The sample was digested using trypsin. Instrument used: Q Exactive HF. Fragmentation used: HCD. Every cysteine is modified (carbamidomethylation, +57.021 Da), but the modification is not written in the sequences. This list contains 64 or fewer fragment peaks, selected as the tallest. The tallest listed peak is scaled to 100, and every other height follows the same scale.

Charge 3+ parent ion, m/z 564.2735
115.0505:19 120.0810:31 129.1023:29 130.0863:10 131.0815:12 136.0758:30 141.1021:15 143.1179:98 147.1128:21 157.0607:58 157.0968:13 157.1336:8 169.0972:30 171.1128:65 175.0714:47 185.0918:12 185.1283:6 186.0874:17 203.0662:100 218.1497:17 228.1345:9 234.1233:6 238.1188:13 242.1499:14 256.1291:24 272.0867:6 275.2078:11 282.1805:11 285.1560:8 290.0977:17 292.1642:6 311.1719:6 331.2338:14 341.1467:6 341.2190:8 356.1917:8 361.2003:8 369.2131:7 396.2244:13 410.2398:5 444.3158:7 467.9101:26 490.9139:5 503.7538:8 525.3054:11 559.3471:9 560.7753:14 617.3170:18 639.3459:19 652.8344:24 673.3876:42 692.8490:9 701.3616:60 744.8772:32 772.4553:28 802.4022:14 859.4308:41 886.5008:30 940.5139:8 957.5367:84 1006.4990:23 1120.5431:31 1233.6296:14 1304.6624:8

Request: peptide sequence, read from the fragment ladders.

Given a precursor m/z of 564.2735 and a charge of 3+, the neutral mass equals 1689.799 Da.

y series, read from the C-terminus, beginning at water plus a proton (19.018):
y1 147.1128: +128.0950 = K
y2 275.2078: +128.0950 = K
y4 525.3054: +250.0976 = possibly S + Y
y5 639.3459: +114.0405 = N
y6 802.4022: +163.0563 = Y
y7 859.4308: +57.0286 = G
y8 1006.4990: +147.0682 = F
y9 1120.5431: +114.0441 = N
y10 1233.6296: +113.0865 = L/I
y11 1304.6624: +71.0328 = A
Delta (MH+ - last y): 386.14 = an unassigned stretch

Stepping through the b ions from the N-terminus, beginning from a proton (1.007):
b2 203.0662: +202.0589 = possibly A + M, or D + S
b3 290.0977: +87.0315 = S

Across the two ladders, b 290.0977 to the complement of y 1304.6624: 97.05 = P

Sequence with mass gaps: <gap 202.0589>SPALNFGYN<gap 250.0976>KK. Any L could be I.

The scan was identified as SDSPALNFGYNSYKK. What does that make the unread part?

202.0589 Da is SD, whose residues add up to 202.059.
250.0976 Da is SY, whose residues add up to 250.095.
Whole peptide: calculated 1689.800 Da, measured 1689.799.

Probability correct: 99%
Fragment assignments: b2 (203.07); y12^2+ (701.36); a2 (175.07); y7 (859.43); y13^2+ (744.88); immonium F (120.08); y9 (1120.54); PA internal (169.10); immonium Y (136.08); y1-H2O (129.10); y12^3+ (467.91); SPA internal (256.13); y11^2+ (652.83); y8 (1006.50); y1 (147.11); y5 (639.35); y10^2+ (617.32); b3 (290.10); PA-CO internal (141.10); y10 (1233.63); y9^2+ (560.78); y6 (802.40); SP-CO internal (157.10); PALN internal (396.22); SPA-H2O internal (238.12); SP internal (185.09); PAL internal (282.18); y2 (275.21); y4 (525.31); y1-NH3 (130.09); LN internal (228.13); y12-NH3^2+ (692.85); AL-CO internal (157.13); y8^2+ (503.75); y11 (1304.66); SPAL internal (369.21); b3-H2O (272.09); y5-H2O^2+ (311.17); YK internal (292.16); AL internal (185.13)
Probably mixed in: AVANVNDIIAK, charge 2, m/z 564.32; its peaks: b2 (171.11); y2 (218.15); b3 (242.15); y3 (331.23); b4 (356.19); y4 (444.32); y5 (559.35); y6 (673.39); y7 (772.46); y8 (886.50); y9 (957.54)